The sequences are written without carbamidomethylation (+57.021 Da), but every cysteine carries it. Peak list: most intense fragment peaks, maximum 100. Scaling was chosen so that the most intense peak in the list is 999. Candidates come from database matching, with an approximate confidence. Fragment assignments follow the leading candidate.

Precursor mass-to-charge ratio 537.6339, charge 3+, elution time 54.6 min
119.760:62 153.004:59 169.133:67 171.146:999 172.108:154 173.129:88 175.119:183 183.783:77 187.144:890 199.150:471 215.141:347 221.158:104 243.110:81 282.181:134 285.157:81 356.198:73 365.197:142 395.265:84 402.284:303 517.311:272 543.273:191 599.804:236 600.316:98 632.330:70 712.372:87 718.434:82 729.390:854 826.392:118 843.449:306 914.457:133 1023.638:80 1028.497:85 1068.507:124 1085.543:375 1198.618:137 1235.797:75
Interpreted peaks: 175.119: y1 | 402.284: y3 | 517.311: y4 | 632.330: y5 | 729.390: y6 | 365.197: y6²⁺ | 914.457: y8 | 1028.497: y9 | 1085.543: y10 | 543.273: y10²⁺ | 1198.618: y11 | 599.804: y11²⁺ | 712.372: y6-NH3 | 356.198: y6-H2O²⁺ | 826.392: y7-NH3 | 1068.507: y10-NH3 | 282.181: b3-H2O | 395.265: b4-H2O | 171.146: a2 | 243.110: int. GNA | 285.157: int. IGN
Peptide call: VVTIIGNANPDDKVR, very high
Modifications: none
Chemical formula: C69H119N21O23
Error: +0.7 ppm
Cleavages seen: 9 of 14
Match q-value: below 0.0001
Protein match: DNA-directed RNA polymerase subunit beta (rpoB, Q04IK6)
Species: Streptococcus pneumoniae
Observed mass: 1609.880 Da

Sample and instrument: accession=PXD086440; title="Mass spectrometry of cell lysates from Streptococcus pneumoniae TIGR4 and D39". The study covers Streptococcus pneumoniae TIGR4 and Streptococcus pneumoniae D39. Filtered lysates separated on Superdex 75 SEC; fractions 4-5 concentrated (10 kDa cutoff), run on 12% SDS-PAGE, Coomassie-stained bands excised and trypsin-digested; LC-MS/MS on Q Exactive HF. The sample: strain: D39; genotype: wild type; material: cell lysate; extract: size-exclusion fractions 4-5, >10 kDa, SDS-PAGE band. Cleavage enzyme: trypsin. Source instrument: Q Exactive HF.